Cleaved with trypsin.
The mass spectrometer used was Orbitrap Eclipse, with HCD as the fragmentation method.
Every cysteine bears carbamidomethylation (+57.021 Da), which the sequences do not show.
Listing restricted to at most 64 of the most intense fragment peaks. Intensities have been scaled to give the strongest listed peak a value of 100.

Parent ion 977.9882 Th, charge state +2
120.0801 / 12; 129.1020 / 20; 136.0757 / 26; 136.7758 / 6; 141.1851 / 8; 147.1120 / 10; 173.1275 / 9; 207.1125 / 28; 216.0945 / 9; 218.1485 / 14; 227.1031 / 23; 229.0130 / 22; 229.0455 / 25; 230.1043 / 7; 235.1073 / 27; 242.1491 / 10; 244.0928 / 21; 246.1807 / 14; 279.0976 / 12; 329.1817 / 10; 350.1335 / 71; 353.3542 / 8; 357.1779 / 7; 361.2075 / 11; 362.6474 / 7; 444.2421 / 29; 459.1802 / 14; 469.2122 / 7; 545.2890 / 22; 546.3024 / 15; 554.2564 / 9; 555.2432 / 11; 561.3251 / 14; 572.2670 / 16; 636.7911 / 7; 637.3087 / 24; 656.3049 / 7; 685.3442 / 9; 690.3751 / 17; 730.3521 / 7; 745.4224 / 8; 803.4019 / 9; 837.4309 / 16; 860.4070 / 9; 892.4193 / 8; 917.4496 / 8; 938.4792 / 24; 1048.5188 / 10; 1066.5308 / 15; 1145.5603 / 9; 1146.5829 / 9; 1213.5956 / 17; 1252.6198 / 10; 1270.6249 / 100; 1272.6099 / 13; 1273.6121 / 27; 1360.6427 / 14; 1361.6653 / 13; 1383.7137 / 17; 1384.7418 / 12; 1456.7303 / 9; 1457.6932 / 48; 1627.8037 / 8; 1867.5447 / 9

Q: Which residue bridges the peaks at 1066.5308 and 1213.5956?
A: gap=147.0648; residue=phenylalanine (F); residue mass=147.0684

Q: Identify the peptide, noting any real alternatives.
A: LSQDQIGFQTFETVDVK
Certainty: very high

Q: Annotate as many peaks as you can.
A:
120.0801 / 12 immonium F; 129.1020 / 20 y1-H2O; 136.0757 / 26 unassigned; 136.7758 / 6 unassigned; 141.1851 / 8 unassigned; 147.1120 / 10 y1; 173.1275 / 9 a2; 207.1125 / 28 unassigned; 216.0945 / 9 unassigned; 218.1485 / 14 unassigned; 227.1031 / 23 unassigned; 229.0130 / 22 unassigned; 229.0455 / 25 unassigned; 230.1043 / 7 unassigned; 235.1073 / 27 unassigned; 242.1491 / 10 unassigned; 244.0928 / 21 unassigned; 246.1807 / 14 y2; 279.0976 / 12 unassigned; 329.1817 / 10 b3; 350.1335 / 71 unassigned; 353.3542 / 8 unassigned; 357.1779 / 7 internal DQI; 361.2075 / 11 y3; 362.6474 / 7 unassigned; 444.2421 / 29 unassigned; 459.1802 / 14 internal SQDQ; 469.2122 / 7 unassigned; 545.2890 / 22 unassigned; 546.3024 / 15 unassigned; 554.2564 / 9 b5-H2O; 555.2432 / 11 b5-NH3; 561.3251 / 14 y5; 572.2670 / 16 b5; 636.7911 / 7 unassigned; 637.3087 / 24 unassigned; 656.3049 / 7 unassigned; 685.3442 / 9 b6; 690.3751 / 17 y6; 730.3521 / 7 unassigned; 745.4224 / 8 unassigned; 803.4019 / 9 unassigned; 837.4309 / 16 y7; 860.4070 / 9 unassigned; 892.4193 / 8 unassigned; 917.4496 / 8 unassigned; 938.4792 / 24 y8; 1048.5188 / 10 y9-H2O; 1066.5308 / 15 y9; 1145.5603 / 9 unassigned; 1146.5829 / 9 unassigned; 1213.5956 / 17 y10; 1252.6198 / 10 y11-H2O; 1270.6249 / 100 y11; 1272.6099 / 13 unassigned; 1273.6121 / 27 unassigned; 1360.6427 / 14 unassigned; 1361.6653 / 13 unassigned; 1383.7137 / 17 y12; 1384.7418 / 12 unassigned; 1456.7303 / 9 unassigned; 1457.6932 / 48 unassigned; 1627.8037 / 8 unassigned; 1867.5447 / 9 unassigned

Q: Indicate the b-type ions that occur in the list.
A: b3, b5 and b6.